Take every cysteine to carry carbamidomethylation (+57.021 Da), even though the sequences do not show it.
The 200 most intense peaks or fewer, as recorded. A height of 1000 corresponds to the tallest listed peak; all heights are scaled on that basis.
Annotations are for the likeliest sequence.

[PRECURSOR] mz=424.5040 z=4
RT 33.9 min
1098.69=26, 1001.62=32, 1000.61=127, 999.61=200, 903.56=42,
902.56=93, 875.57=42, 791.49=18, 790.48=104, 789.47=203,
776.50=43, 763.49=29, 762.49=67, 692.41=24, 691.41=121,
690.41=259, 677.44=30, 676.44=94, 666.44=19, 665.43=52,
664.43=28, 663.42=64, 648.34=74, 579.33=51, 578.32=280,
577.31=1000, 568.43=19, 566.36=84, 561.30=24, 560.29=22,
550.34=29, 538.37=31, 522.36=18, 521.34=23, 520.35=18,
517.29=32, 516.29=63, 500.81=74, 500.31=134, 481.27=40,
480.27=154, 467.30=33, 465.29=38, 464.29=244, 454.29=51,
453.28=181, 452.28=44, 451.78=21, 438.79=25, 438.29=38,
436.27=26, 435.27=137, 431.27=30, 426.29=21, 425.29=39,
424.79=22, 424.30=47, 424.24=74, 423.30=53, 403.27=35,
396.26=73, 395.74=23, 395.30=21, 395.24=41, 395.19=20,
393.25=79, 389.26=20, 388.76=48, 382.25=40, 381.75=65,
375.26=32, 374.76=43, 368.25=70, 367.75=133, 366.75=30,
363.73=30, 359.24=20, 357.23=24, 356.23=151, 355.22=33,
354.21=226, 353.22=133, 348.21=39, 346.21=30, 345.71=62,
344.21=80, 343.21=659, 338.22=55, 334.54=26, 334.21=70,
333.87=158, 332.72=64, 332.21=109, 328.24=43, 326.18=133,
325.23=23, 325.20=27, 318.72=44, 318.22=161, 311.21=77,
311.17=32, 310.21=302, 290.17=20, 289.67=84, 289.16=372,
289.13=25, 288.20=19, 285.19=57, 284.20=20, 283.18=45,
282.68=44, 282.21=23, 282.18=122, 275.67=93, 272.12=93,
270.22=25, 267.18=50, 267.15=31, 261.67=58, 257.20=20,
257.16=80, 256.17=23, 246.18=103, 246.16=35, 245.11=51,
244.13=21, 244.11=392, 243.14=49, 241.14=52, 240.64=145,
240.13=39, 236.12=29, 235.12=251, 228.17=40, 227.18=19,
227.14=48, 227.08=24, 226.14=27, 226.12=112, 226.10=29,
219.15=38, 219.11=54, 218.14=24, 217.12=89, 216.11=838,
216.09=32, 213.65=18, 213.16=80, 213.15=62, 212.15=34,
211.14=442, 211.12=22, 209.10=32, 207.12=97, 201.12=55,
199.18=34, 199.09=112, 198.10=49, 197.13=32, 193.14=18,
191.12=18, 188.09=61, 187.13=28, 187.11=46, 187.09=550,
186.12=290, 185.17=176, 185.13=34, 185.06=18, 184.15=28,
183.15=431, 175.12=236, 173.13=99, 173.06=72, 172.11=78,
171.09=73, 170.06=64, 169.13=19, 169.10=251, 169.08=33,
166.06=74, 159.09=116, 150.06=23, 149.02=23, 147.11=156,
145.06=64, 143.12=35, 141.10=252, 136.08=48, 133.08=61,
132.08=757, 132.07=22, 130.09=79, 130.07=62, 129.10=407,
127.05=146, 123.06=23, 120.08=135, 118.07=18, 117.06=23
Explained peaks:
y1 175.12
y2 246.16
y3 343.21
y3 2+ 172.11
y4 480.27
y4 2+ 240.64
y5 2+ 289.16
y6 690.41
y6 2+ 345.71
y7 789.47
y7 2+ 395.24
y8 902.56
y8 2+ 451.78
y9 999.61
y9 2+ 500.31
y9 3+ 333.87
y10 1098.69
y13 3+ 452.28
y14 4+ 363.73
b2 244.11
y3-H2O 325.20
y3-NH3 326.18
y5-NH3 560.29
b2-H2O 226.10
a2 216.11
int(PAG) 226.12
int(AGK) 257.16
int(GKV) 285.19
int(VPL) 310.21
int(LPH) 348.21
int(PAGK) 354.21
int(AGKV) 356.23
int(GKVP) 382.25
int(PLVL) 423.30
int(PAGKV) 453.28
int(PLVLP) 520.35
int(PAGKVP) 550.34
imm W 159.09
a2 13C 217.12
y4 2+ 13C 241.14
b2 13C 245.11
y5 2+ 13C 289.67
y5 2+ 13C2 290.17
int(VPL) 13C 311.21
y9 3+ 13C 334.21
y9 3+ 13C2 334.54
y3 13C 344.21
y6 2+ 13C 346.21
int(PAGK) 13C 355.22
int(AGKV) 13C 357.23
int(PAGKV) 13C 454.29
y4 13C 481.27
y9 2+ 13C 500.81
y6 13C 691.41
y6 13C2 692.41
y7 13C 790.48
y7 13C2 791.49
y8 13C 903.56
y9 13C 1000.61
Putative IDs:
1. GWPAGKVPLVLPHPAR [99%]
Modified residues: none | Molecular formula: C81H127N23O17 | Calculated mass: 1693.9780 Da | Matched intensity: 38% | Cleavages seen: 12 of 15 | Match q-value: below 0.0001 | Order not fixed by the main ion series: G1-W2, A4-K6

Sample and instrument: Six edible insect species were profiled by nanoflow LC-MS/MS to build homology-based protein databases and detect allergens. The design compares species rather than treatments. Recorded for this sample: material: dried whole insect powder. Protease for the digest: trypsin. What were the spectra measured on? Q Exactive HF.